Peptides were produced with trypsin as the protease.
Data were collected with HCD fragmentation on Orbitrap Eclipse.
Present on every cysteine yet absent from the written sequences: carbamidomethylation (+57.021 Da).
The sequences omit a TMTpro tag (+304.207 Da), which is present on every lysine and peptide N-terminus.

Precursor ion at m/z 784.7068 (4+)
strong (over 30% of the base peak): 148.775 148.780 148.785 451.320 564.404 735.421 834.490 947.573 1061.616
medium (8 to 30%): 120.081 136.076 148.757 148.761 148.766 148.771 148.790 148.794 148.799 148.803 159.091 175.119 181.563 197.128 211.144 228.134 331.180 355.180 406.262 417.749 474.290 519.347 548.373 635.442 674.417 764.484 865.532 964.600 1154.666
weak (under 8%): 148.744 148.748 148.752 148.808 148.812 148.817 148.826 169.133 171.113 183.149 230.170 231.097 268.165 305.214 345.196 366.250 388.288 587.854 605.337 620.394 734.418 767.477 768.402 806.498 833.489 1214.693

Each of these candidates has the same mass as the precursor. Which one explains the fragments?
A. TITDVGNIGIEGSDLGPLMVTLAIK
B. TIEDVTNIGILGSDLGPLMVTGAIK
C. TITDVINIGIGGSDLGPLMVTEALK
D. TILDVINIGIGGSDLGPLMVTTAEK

Answer: C (TITDVINIGIGGSDLGPLMVTEALK). How many b and y ions match? 8 for A, 5 for B, 13 for C and 3 for D.

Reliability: 99%
Interpreted peaks: internal-IG 171.113; internal-PL-CO 183.149; internal-PL 211.144; internal-IN 228.134; internal-TE 231.097; internal-LGP 268.165; cleaved tag 305.214; b1 406.262; y1 451.320; y6-NH3++ 474.290; b2 519.347; y2 564.404; b3 620.394; y3 635.442; b4 735.421; y4 764.484; a5 806.498; b5 834.490; y5 865.532; b6 947.573; y6 964.600; b7 1061.616; b9-NH3 1214.693